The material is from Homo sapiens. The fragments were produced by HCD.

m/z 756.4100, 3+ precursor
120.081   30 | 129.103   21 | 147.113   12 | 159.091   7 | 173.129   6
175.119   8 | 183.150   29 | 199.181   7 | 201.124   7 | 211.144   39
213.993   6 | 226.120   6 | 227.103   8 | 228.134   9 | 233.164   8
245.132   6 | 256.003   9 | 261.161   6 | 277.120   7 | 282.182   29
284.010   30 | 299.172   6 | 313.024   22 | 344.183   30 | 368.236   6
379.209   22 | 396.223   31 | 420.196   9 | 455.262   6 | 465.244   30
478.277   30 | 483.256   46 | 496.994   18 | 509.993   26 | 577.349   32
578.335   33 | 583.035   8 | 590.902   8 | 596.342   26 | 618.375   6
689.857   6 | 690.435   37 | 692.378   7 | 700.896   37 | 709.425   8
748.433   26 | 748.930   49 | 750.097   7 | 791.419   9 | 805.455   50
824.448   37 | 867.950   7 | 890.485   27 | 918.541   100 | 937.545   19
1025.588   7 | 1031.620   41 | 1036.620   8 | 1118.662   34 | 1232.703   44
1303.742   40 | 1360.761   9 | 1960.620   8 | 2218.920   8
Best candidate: ASVHGAN(deam)RLGANSLLDLVVFGR, medium; alternatively ASVHGANRLGANSLLDLVVFGR isolated at M+1, very low
From protein: Succinate dehydrogenase [ubiquinone] flavoprotein subunit, mitochondrial (SDHA, P31040)
Protein positions: 444-465
Species: Homo sapiens
Peaks accounted for under the best match:
918.541,y8
805.455,y7
1232.703,y11
1031.620,y9
1303.742,y12
690.435,y6
1118.662,y10
577.349,y5
120.081,Imm-F
478.277,y4
379.209,y3
1360.761,y13
175.119,y1